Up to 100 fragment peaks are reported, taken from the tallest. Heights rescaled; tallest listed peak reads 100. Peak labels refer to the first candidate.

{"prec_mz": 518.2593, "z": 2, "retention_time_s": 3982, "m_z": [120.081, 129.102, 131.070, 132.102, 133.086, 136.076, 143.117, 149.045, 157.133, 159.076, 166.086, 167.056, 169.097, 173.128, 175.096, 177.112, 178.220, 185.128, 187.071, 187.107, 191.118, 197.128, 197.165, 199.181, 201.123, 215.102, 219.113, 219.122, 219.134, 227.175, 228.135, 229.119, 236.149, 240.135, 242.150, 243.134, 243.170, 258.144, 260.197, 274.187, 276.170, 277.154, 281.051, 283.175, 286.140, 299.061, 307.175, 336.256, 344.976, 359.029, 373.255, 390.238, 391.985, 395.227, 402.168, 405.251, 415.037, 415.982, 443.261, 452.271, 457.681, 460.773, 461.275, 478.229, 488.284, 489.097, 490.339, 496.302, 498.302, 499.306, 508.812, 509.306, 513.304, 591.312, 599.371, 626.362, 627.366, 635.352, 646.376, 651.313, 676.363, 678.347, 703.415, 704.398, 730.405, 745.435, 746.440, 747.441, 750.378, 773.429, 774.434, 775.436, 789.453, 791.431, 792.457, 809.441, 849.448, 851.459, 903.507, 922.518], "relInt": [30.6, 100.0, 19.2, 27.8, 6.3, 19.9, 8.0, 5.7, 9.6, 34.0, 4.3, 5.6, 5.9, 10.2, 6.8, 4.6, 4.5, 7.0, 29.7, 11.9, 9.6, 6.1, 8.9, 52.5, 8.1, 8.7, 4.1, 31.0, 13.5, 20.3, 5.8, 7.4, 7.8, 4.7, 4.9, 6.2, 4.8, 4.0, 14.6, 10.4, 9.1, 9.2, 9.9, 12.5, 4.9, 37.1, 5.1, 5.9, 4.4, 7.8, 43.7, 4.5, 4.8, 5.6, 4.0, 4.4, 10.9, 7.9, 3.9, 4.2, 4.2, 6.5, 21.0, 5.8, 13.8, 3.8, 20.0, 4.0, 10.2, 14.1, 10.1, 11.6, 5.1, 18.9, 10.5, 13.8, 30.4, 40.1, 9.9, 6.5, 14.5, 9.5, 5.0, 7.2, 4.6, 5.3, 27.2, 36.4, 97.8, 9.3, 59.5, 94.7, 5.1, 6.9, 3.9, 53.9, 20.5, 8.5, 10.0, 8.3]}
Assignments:
750.378	y6
373.255	y3
635.352	y5
159.076	a2
120.081	immonium F
187.071	b2
849.448	y7
488.284	y4
274.187	y2
286.140	b3
258.144	a3
Interpretation: DAVDFDVRV
Confidence in the match: 0.99
Molecular formula: C45H70N12O16 | Matched intensity: 21% | Cleavages seen: 6 of 8 | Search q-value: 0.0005 | Species: Homo sapiens | Observed mass: 1034.504 Da

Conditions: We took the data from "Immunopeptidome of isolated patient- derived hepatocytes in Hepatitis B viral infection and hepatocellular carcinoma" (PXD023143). Biological source: Homo sapiens. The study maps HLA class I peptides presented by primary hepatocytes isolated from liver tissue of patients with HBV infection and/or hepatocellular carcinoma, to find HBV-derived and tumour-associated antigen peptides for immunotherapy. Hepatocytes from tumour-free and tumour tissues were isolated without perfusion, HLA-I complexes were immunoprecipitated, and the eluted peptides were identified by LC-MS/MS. Sample details: extract: HLA-I bound peptides (immunoprecipitation). Protease: none. Spectra were recorded on Orbitrap Fusion Lumos using HCD fragmentation.